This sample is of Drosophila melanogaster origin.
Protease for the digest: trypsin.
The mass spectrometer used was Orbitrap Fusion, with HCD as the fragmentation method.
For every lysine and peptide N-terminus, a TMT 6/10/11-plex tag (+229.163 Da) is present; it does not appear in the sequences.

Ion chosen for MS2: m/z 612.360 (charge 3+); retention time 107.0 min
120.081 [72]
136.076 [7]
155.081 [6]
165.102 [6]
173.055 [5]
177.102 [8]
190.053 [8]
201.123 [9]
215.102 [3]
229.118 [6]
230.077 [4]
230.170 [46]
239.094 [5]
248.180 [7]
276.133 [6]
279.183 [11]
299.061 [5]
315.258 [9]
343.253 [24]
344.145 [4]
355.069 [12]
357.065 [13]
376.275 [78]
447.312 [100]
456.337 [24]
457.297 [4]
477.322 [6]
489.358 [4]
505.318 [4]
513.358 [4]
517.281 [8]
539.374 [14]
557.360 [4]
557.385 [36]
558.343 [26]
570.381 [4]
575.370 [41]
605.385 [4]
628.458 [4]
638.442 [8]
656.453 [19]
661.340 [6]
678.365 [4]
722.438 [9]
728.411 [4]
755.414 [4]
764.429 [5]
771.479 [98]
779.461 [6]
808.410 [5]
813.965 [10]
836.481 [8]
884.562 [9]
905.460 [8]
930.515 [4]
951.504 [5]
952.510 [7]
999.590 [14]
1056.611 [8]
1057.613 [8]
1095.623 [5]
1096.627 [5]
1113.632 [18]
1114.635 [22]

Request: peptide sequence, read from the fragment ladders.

The neutral mass of the precursor (m/z 612.360, 3+) is 1834.058 Da.

y ions, from the C-terminus, starting at water plus a proton (19.018):
y1 376.275: +357.257 = K(+229.16)
y2 447.312: +71.037 = A
y3 575.370: +128.058 = Q
y4 722.438: +147.068 = F
y5 779.461: +57.023 = G
y6 836.481: +57.020 = G
y7 951.504: +115.023 = D
The gap from the last y ion to the whole peptide (MH+) is 883.56, which corresponds to an open gap

The b ions, taken from the N-terminus, build up from a proton (1.007):
b1 343.253: +342.246 = L/I with the terminal +229.16
b2 456.337: +113.084 = L/I
b3 557.385: +101.048 = T
b4 656.453: +99.068 = V
b5 771.479: +115.026 = D
b6 884.562: +113.083 = L/I
b7 999.590: +115.028 = D
b8 1056.611: +57.021 = G
b9 1113.632: +57.021 = G

The matched sequence, ILTVDIDGGFQAK, has a theoretical mass of 1834.061 Da. These steps cannot tell L from I.

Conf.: 0.99
Matched peaks: 120.08: F immonium | 173.06: int(DG) | 201.12: int(TV) | 215.10: int(VD) | 229.12: int(DI) | 230.08: int(DGG) | 230.17: cleaved tag | 276.13: int(FQ) | 315.26: a1 | 343.25: b1 | 344.15: int(DID) | 376.28: y1 | 447.31: y2 | 456.34: b2 | 539.37: b3-H2O | 557.36: y3-H2O | 557.39: b3 | 558.34: y3-NH3 | 575.37: y3 | 628.46: a4 | 638.44: b4-H2O | 656.45: b4 | 722.44: y4 | 771.48: b5 | 779.46: y5 | 836.48: y6 | 884.56: b6 | 951.50: y7 | 999.59: b7 | 1056.61: b8 | 1057.61: b8 13C | 1095.62: b9-H2O | 1096.63: b9-H2O 13C | 1113.63: b9 | 1114.64: b9 13C